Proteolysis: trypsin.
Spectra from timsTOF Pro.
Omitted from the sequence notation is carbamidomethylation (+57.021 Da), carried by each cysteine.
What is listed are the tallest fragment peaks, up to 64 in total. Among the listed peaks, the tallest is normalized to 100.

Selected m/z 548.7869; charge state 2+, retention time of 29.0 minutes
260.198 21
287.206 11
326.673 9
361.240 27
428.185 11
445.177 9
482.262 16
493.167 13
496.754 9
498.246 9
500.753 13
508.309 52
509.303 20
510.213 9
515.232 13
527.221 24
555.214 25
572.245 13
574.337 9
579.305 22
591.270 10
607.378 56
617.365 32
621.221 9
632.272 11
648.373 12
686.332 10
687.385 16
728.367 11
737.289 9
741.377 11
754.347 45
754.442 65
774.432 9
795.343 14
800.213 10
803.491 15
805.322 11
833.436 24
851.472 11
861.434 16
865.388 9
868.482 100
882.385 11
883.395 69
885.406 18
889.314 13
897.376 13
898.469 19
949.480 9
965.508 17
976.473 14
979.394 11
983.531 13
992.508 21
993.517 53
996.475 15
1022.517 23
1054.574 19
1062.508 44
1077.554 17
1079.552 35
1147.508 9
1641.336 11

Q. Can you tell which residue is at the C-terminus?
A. K, that is, lysine.

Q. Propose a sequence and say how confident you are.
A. NNNFVFTIK
Estimated confidence: 0.99

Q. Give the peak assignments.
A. [(260.198, "y2"), (361.240, "y3"), (508.309, "y4"), (607.378, "y5"), (754.442, "y6"), (868.482, "y7"), (851.472, "y7-NH3"), (965.508, "y8-NH3"), (572.245, "b5-NH3")]

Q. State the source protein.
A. C2 domain-containing protein (PDIGIT_LOCUS12575, A0A9W4UR19), residues 912 to 920.